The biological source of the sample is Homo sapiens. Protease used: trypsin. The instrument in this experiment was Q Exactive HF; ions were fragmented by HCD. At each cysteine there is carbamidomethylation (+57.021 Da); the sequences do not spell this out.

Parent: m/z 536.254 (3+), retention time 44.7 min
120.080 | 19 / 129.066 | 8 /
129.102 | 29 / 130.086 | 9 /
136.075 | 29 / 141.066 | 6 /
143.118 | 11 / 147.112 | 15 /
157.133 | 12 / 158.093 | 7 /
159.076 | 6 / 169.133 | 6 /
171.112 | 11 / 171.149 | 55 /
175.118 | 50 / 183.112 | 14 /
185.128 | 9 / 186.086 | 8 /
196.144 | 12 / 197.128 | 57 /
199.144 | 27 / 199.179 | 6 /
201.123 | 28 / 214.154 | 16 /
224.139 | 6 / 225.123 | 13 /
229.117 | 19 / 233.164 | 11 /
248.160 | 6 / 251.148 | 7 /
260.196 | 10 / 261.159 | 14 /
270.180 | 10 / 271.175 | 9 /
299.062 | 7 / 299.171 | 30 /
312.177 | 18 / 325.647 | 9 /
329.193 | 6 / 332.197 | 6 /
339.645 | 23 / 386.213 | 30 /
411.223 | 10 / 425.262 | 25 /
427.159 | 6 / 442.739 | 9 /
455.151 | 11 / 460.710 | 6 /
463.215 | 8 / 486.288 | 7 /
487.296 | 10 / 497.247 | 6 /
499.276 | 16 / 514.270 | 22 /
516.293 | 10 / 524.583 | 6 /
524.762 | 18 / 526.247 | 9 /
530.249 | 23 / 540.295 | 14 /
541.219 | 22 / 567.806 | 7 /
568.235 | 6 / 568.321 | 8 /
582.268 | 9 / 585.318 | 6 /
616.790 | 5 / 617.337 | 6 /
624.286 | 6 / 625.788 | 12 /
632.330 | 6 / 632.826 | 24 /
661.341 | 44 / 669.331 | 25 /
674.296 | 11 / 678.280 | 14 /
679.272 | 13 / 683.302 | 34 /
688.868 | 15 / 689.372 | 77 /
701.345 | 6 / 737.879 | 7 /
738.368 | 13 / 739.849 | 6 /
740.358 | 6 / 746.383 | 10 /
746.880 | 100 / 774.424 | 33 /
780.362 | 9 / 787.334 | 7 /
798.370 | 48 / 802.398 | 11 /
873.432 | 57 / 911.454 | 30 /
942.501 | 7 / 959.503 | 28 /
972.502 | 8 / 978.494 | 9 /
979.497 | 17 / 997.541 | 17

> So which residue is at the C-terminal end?
Arginine [R].

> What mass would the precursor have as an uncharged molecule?
Take the m/z, subtract 1.00728, multiply what remains by 3, and you get 1605.740 Da.

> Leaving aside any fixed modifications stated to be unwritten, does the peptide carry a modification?
None to report.

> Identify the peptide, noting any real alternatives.
QLDSDHLEEDIHR (almost certain)

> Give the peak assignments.
y1 = 175.118 | y2 = 312.177 | y3 = 425.262 | y4 = 540.295 | y5 = 669.331 | y6 = 798.370 | y7 = 911.454 | y8^2+ = 524.762 | y9^2+ = 582.268 | y10^2+ = 625.788 | y11^2+ = 683.302 | y12^2+ = 739.849 | y1-NH3 = 158.093 | y6-H2O = 780.362 | y10-H2O^2+ = 616.790 | y11-H2O^2+ = 674.296 | b2-H2O = 224.139 | b2-NH3 = 225.123 | b5-H2O = 541.219 | b6-H2O = 678.280 | b6-NH3 = 679.272 | b6-H2O^2+ = 339.645 | b8-H2O^2+ = 460.710 | a2 = 214.154 | parent-H2O^3+ = 530.249 | DSDH internal = 455.151

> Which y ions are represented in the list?
y1, y2, y3, y4, y5, y6, y7, y8, y9, y10, y11 and y12.

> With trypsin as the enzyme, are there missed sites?
Missed cleavages: none.

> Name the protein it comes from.
Neurofilament medium polypeptide (NEFM, P07197), residues 172 to 184.